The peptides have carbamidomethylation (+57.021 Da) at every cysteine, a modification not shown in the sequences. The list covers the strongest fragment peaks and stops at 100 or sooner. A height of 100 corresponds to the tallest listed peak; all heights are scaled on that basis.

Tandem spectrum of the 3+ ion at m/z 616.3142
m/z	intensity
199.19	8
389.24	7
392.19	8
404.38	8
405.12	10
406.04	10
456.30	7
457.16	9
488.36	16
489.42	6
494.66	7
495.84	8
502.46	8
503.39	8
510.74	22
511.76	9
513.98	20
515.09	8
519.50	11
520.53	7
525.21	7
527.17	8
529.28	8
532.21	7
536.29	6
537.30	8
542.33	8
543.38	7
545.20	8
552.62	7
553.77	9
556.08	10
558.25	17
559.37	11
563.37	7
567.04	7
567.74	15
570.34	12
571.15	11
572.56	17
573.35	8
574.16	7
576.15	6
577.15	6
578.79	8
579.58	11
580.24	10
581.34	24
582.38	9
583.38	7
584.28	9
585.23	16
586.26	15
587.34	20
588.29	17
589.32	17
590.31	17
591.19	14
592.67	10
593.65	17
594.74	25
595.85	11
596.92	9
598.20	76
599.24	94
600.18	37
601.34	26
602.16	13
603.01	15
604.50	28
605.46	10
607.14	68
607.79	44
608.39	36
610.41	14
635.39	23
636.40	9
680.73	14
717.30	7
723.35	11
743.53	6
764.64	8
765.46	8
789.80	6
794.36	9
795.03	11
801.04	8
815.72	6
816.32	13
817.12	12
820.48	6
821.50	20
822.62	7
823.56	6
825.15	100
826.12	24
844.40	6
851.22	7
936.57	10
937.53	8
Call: VVYREYTDGEFVEIK
Confidence: confident, 99%
Mods: none
Mass error: +3.2 ppm
Backbone bonds with an ion: 10 of 14
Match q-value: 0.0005
From protein: Ferroxidase HEPHL1 (HEPHL1, Q6MZM0)
Residues: 785-799
Precursor neutral mass: 1845.921 Da
Peak annotations:
199.19 → b2
389.24 → y3
456.30 → b7++
488.36 → y4
489.42 → y4 M+1
513.98 → b8++
519.50 → y9++
542.33 → b9++
607.14 → b10++
635.39 → y5
636.40 → y5 M+1
743.53 → y12++
764.64 → y6
794.36 → b13++
821.50 → y7
822.62 → y7 M+1
825.15 → y13++
936.57 → y8

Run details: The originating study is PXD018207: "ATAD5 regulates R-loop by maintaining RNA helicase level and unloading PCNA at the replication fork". The specimen is from Homo sapiens. Sample details: strain: HEK293T; material: nuclear extract; extract: Strep-Tactin pull-down. The digesting enzyme was trypsin. Which instrument and fragmentation? Orbitrap Fusion Lumos and CID. Fragment m/z values are accurate only to about 0.5.